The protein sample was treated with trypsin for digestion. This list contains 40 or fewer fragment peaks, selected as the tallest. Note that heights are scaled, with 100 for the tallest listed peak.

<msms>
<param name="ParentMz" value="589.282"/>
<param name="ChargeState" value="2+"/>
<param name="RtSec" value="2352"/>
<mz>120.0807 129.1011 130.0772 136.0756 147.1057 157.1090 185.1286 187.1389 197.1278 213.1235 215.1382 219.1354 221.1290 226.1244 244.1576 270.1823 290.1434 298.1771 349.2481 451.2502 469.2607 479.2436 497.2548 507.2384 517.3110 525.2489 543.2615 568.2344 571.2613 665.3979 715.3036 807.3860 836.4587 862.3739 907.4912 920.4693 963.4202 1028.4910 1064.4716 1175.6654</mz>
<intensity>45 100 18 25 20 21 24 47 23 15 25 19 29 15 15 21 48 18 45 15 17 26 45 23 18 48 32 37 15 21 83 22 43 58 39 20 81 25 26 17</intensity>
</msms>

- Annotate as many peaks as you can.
  290.1434  y2 +DR
568.2344  y4 +YD
715.3036  y5 +F
862.3739  y6 +F
963.4202  y7 +T
1064.4716  y8 +T
215.1382  b2 +LT
157.1090  y1-18
197.1278  b2-18
298.1771  b3-18
120.0807  imm F
136.0756  imm Y

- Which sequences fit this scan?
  {"LTTFFYDDR": "confident"}

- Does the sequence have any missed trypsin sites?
  Count: 0.

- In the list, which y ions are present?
  y2, y4, y5, y6, y7 and y8.

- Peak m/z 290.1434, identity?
  m/z 290.1434, ion y2, the last 2 residues (DR), charge 1+.